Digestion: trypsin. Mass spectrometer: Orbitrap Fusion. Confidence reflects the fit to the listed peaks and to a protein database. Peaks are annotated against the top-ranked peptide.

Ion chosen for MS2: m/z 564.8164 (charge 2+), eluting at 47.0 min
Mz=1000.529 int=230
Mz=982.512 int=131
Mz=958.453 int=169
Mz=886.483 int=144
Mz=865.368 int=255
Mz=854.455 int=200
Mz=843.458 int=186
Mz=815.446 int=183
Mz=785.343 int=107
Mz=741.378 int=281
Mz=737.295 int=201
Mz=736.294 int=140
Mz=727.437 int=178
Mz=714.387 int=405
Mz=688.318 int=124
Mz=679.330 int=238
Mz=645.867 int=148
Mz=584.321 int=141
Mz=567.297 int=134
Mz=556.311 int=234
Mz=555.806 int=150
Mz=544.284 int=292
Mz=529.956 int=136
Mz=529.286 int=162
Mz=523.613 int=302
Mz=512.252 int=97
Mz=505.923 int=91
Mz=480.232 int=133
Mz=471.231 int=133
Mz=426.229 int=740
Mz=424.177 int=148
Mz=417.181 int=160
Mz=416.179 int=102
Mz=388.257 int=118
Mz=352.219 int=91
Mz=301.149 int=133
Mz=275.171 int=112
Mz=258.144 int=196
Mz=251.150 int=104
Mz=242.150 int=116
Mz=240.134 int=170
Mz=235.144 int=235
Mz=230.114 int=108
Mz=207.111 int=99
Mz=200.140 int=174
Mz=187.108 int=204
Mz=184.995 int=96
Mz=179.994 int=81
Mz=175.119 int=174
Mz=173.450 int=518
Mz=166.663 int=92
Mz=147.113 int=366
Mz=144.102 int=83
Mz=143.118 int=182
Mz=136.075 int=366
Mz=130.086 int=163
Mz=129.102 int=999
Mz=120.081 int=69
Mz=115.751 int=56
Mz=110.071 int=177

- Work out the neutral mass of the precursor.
  The value is 1127.618 Da, the product of (m/z − 1.00728) and 2.

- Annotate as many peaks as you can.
  * 147.113 = y1 +K
* 275.171 = y2 +Q
* 388.257 = y3 +L
* 727.437 = y6 +PEI
* 1000.529 = y9 +GDT
* 301.149 = b3 +KGD
* 741.378 = b7
* 854.455 = b8 +L
* 982.512 = b9 +Q
* 129.102 = y1-H2O
* 130.086 = y1-NH3
* 258.144 = y2-NH3
* 555.806 = p-H2O^2
* 556.311 = p-NH3^2

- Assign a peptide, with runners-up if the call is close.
    KGDTPEILQK (very high)

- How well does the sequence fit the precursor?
  Calculated m/z: 564.8166; error: -0.3 ppm.

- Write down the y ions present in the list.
  y1, y2, y3, y6 and y9.

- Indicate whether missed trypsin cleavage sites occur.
  Yes, 1: after K1.

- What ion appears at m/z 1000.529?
  m/z 1000.529 represents y9, namely the last 9 residues (GDTPEILQK), charge 1+.